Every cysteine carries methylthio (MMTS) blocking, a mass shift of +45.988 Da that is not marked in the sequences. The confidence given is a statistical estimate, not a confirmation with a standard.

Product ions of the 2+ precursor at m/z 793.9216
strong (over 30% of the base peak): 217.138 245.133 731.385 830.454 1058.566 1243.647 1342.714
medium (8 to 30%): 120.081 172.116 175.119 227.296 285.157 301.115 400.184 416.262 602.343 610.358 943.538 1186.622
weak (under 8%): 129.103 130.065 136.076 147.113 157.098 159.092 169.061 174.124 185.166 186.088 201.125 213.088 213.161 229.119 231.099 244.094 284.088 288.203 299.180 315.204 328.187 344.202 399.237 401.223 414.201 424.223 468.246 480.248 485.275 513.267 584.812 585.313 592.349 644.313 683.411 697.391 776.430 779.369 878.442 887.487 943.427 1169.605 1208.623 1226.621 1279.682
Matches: {"MIVGQDLVEWQIR": 0.99}
PTMs: none; Precursor error: -0.0 ppm; Intensity explained: 79%; Backbone bonds with an ion: 11 of 12; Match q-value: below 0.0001; Observed mass: 1585.829 Da; Specificity: one end was not made by the enzyme
Peak assignments: 217.138 [a2], 1243.647 [y10], 245.133 [b2], 1342.714 [y11], 731.385 [y5], 1058.566 [y8], 830.454 [y6], 943.538 [y7], 602.343 [y4], 175.119 [y1], 1186.622 [y9], 400.184 [internal VGQD], 285.157 [internal VGQ], 301.115 [internal GQD], 416.262 [y3], 1226.621 [y10-NH3], 159.092 [W immonium], 288.203 [y2], 129.103 [internal VG-CO], 344.202 [b3], 186.088 [internal GQ], 185.166 [internal IV-CO], 229.119 [internal DL], 585.313 [y4-NH3], 157.098 [internal VG], 244.094 [internal QD], 213.161 [internal IV], 1169.605 [y9-NH3], 201.125 [internal DL-CO], 401.223 [b4], 399.237 [y3-NH3], 644.313 [b6], 414.201 [internal GQDL], 584.812 [y9-H2O++], 328.187 [internal DLV]

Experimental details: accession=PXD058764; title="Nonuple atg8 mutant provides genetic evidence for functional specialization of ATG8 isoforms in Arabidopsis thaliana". Organism of origin: Arabidopsis thaliana. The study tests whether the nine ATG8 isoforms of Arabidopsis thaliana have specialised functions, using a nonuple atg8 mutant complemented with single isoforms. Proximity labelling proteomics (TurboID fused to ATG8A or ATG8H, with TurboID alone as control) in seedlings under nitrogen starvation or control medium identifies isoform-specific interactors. enzyme=trypsin. Tandem mass spectra were obtained on Orbitrap Exploris 480 by means of HCD fragmentation.